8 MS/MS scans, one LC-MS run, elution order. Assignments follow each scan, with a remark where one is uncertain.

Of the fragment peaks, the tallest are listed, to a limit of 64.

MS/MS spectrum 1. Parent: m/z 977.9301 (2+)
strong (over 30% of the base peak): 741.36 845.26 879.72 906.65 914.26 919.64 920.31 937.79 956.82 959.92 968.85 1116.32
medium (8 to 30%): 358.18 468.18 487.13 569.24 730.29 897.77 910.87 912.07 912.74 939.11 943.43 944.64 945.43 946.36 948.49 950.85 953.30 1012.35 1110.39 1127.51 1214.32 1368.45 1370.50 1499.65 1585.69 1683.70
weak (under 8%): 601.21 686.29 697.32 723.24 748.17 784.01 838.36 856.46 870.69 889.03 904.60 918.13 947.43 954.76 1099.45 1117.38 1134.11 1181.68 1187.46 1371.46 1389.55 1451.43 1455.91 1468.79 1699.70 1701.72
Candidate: (tmt)-QENEDS(ph)SDATTPVPR
Est. probability: 0.90
Lower-ranked matches: (tmt)-QENEDSS(ph)DATTPVPR (0.05)
The site of the modification is ambiguous.
Annotation, assuming the first: 358.18 = b1, 468.18 = y4, 487.13 = b2, 569.24 = y5, 601.21 = b3, 723.24 = y7-H2O, 730.29 = b4, 741.36 = y7, 838.36 = y8-H2O, 845.26 = b5, 856.46 = y8, 914.26 = b6-H3PO4, 943.43 = y9, 968.85 = p-H2O 2+, 1012.35 = b6, 1099.45 = b7, 1110.39 = y10, 1116.32 = b8-H3PO4, 1117.38 = b8-H3PO4 M+1, 1127.51 = y11-H3PO4, 1187.46 = b9-H3PO4, 1214.32 = b8, 1368.45 = b10-H2O, 1370.50 = y13-H3PO4, 1371.46 = y13-H3PO4 M+1, 1389.55 = b11-H3PO4, 1451.43 = y13-NH3, 1499.65 = y14-H3PO4, 1585.69 = b13-H3PO4, 1683.70 = b13

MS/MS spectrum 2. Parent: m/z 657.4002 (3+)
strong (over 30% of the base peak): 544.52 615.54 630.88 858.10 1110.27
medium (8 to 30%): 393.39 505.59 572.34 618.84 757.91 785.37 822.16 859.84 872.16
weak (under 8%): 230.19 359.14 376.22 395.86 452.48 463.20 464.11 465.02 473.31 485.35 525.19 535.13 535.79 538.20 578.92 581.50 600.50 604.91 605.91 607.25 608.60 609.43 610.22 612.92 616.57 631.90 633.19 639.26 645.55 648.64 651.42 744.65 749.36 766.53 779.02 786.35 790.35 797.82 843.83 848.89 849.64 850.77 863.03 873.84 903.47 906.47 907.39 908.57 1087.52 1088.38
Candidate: (tmt)-EK(tmt)S(ph)PSLGK(tmt)K(tmt)
Est. probability: 0.95
Lower-ranked matches: n/a
Annotation: 376.22 = y1, 393.39 = b3-H3PO4 2+, 452.48 = y4 2+, 485.35 = b5-H3PO4 2+, 505.59 = y8-H3PO4 3+, 544.52 = y6 2+, 578.92 = y7-H3PO4 2+, 618.84 = y7-H2O 2+, 757.91 = y8-H3PO4 2+, 785.37 = b3-H3PO4, 786.35 = b3-H3PO4 M+1

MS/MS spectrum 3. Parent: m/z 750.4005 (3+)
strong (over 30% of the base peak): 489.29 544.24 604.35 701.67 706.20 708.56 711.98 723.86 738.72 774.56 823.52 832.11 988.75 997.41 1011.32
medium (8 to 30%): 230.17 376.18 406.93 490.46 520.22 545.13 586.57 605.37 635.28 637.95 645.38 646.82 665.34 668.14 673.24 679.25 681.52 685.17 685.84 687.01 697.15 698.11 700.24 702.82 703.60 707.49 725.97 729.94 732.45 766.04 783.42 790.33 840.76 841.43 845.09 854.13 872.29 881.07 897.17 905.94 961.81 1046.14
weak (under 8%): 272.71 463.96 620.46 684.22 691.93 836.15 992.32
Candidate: (tmt)-RK(tmt)S(ph)NFSNSADDIK(tmt)
Est. probability: 0.75
Lower-ranked matches: (tmt)-RK(tmt)SNFSNS(ph)ADDIK(tmt) (0.10); (tmt)-RK(tmt)SNFS(ph)NSADDIK(tmt) (0.10)
The site of the modification is ambiguous.
Annotation, assuming the first: 376.18 = y1, 406.93 = b3-H3PO4 2+, 463.96 = b4-H3PO4 2+, 489.29 = y2, 490.46 = y2 M+1, 604.35 = y3, 605.37 = y3 M+1, 637.95 = b7-H3PO4 2+, 681.52 = b8-H3PO4 2+, 766.04 = b9 2+, 774.56 = b10-H3PO4 2+, 790.33 = y5, 823.52 = b10 2+, 832.11 = b11-H3PO4 2+, 881.07 = b11 2+

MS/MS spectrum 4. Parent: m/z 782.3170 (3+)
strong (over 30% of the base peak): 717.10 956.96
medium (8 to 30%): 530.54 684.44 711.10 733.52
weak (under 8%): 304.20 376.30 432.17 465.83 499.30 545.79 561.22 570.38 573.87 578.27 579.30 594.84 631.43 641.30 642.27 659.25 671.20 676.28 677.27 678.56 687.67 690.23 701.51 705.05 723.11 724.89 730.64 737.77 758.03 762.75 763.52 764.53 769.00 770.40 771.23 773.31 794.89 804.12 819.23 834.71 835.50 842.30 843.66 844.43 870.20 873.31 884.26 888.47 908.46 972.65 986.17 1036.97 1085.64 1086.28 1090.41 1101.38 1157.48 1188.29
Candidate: (tmt)-GLVAAYS(ph)GESDS(ph)EEEQER
Est. probability: 0.95
Lower-ranked matches: n/a
Annotation: 304.20 = y2, 432.17 = y3, 499.30 = b3, 530.54 = b9-H3PO4 2+, 545.79 = y9-H3PO4 2+, 561.22 = y4, 594.84 = y9 2+, 631.43 = b11-H3PO4 2+, 641.30 = b5, 642.27 = b5 M+1, 687.67 = y11 2+, 690.23 = y5, 908.46 = b15-H3PO4 2+, 956.96 = b15 2+, 1036.97 = b17-H3PO4 2+, 1090.41 = y9-H3PO4, 1157.48 = b9, 1188.29 = y9

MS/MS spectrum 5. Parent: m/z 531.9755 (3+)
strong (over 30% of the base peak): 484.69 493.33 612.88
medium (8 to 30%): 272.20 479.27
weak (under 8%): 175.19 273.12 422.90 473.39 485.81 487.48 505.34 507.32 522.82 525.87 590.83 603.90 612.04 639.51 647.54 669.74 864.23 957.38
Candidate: (tmt)-K(tmt)GSLLPTS(ph)PR
Est. probability: 0.90
Lower-ranked matches: n/a
Annotation: 272.20 = y2, 422.90 = b4 2+, 479.27 = b5 2+, 612.88 = b8-H3PO4 2+

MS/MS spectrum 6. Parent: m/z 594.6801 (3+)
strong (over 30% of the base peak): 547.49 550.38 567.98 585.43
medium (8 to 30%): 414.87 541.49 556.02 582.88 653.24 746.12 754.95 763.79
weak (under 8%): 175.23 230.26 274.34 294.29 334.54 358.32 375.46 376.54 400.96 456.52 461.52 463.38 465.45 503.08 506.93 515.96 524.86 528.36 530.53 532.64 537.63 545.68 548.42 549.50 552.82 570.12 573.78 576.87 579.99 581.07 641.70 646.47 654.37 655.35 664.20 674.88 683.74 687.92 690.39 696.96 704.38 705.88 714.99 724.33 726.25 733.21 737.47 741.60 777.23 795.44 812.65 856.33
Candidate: (tmt)-K(tmt)QITTS(ph)PITVR
Est. probability: 0.90
Lower-ranked matches: (tmt)-K(tmt)QITT(ph)SPITVR (0.05)
The site of the modification is ambiguous.
Annotation, assuming the first: 414.87 = b3 2+, 515.96 = b5 2+, 549.50 = y10-H3PO4 2+, 550.38 = b6-H3PO4 2+, 585.43 = y5, 655.35 = b8-H3PO4 2+, 704.38 = b8 2+, 705.88 = b9-H3PO4 2+, 746.12 = b9-H2O 2+, 754.95 = b9 2+

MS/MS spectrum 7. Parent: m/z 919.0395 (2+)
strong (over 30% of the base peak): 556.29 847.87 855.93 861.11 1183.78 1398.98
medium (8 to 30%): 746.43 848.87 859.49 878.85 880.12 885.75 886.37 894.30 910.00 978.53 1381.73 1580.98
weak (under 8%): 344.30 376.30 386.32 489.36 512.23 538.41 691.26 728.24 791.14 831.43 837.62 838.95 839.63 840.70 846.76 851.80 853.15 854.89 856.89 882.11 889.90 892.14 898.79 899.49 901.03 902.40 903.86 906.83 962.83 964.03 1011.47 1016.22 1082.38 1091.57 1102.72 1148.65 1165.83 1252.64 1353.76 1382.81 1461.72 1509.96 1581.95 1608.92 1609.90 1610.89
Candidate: (tmt)-RTS(ph)PQVLGSILK(tmt)
Est. probability: 0.98
Lower-ranked matches: n/a
Annotation: 376.30 = y1, 386.32 = b1, 489.36 = y2, 556.29 = b3-H3PO4, 746.43 = y5, 859.49 = y6, 910.00 = p-H2O 2+, 978.53 = b6, 1091.57 = b7, 1148.65 = b8, 1165.83 = y9-H2O, 1183.78 = y9, 1252.64 = y10-H3PO4, 1353.76 = y11-H3PO4, 1461.72 = b11

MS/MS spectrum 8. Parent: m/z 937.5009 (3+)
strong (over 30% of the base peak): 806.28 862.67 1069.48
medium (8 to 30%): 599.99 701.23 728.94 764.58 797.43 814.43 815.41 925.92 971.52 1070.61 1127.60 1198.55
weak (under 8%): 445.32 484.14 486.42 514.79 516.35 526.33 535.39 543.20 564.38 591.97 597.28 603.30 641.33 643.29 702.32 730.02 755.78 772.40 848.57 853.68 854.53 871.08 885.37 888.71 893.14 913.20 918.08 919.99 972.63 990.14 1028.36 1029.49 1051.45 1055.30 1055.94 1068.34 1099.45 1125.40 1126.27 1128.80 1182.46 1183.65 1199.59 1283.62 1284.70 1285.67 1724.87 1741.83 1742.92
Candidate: (tmt)-AVQLMQQVASNGATLPSALSAS(ph)K(tmt)
Est. probability: 0.95
Lower-ranked matches: n/a
Annotation: 445.32 = y2-H3PO4, 486.42 = y8-H3PO4 2+, 516.35 = y3-H3PO4, 535.39 = y8 2+, 543.20 = y2, 591.97 = y9 2+, 597.28 = y3-NH3, 599.99 = b9 2+, 603.30 = y4-H3PO4, 641.33 = b4, 701.23 = y4, 702.32 = y4 M+1, 728.94 = b12 2+, 764.58 = b13 2+, 772.40 = b5, 797.43 = y5-NH3, 814.43 = y5, 862.67 = b15-H2O 2+, 885.37 = y6, 919.99 = b16 2+, 971.52 = y8-H3PO4, 990.14 = b18-H2O 2+, 1028.36 = b7, 1051.45 = y8-H2O, 1069.48 = y8, 1070.61 = y8 M+1, 1127.60 = b8, 1128.80 = b8 M+1, 1182.46 = y9, 1183.65 = y9 M+1, 1198.55 = b9, 1199.59 = b9 M+1, 1283.62 = y10, 1284.70 = y10 M+1, 1285.67 = b10, 1741.83 = b15, 1742.92 = b15 M+1

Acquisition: The sample originates from Homo sapiens. The sample: strain: HEK293T; material: cells; extract: phosphopeptide enrichment (Fe-NTA); fraction: 1. Peptides were produced with trypsin as the protease. Acquisition details: instrument Orbitrap Fusion Lumos, fragmentation CID. Low-resolution MS/MS; allow 0.5 m/z on fragment masses.